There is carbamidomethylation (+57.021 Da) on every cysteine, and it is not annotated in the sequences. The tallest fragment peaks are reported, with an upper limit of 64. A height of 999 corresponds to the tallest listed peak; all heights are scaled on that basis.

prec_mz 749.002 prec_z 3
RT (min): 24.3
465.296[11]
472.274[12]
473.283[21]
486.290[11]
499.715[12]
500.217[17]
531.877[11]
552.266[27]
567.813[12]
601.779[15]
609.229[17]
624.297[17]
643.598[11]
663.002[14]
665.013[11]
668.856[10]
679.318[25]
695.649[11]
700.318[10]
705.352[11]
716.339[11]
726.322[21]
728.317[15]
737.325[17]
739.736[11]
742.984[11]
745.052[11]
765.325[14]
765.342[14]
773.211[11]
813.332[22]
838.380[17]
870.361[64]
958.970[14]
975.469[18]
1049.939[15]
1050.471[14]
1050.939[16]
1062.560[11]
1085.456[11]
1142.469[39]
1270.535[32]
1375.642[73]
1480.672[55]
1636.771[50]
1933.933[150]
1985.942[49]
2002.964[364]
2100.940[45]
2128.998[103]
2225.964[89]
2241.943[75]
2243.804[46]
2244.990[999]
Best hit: GSS[Phospho]PSIRPIQGSQGSSS[Phospho]PVEK
ID confidence: 55%
Lower-ranked matches: GSS[Phospho]PSIRPIQGSQGSS[Phospho]SPVEK (15%); GS[Phospho]SPSIRPIQGSQGSSS[Phospho]PVEK (10%); GSS[Phospho]PSIRPIQGSQGS[Phospho]SSPVEK (10%)
The fragments leave the site open.
Protein match: Ubiquitin carboxyl-terminal hydrolase BAP1 (BAP1, Q92560)
Peak labels for the first candidate:
2244.990,prec
2002.964,y19-H3PO4
1933.933,y18
1375.642,b13
870.361,y8
1480.672,y14
1636.771,y15
2100.940,y19
1142.469,y11
1270.535,y12
552.266,b10 2+
679.318,b13-H2O 2+
813.332,y7
975.469,b9
624.297,b12 2+
838.380,b17-H3PO4 2+
609.229,b6
1049.939,b20 2+
765.325,b7
958.970,y18-NH3 2+
499.715,y9 2+
472.274,y4
716.339,prec-H3PO4 3+
1085.456,y10
1062.560,b11-H3PO4

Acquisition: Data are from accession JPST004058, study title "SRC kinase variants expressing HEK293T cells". The sample under study is from Homo sapiens. Sample conditions: strain: HEK293T; material: cell lysate; extract: TiO2 phosphopeptide enrichment. Proteins were cut into peptides with trypsin.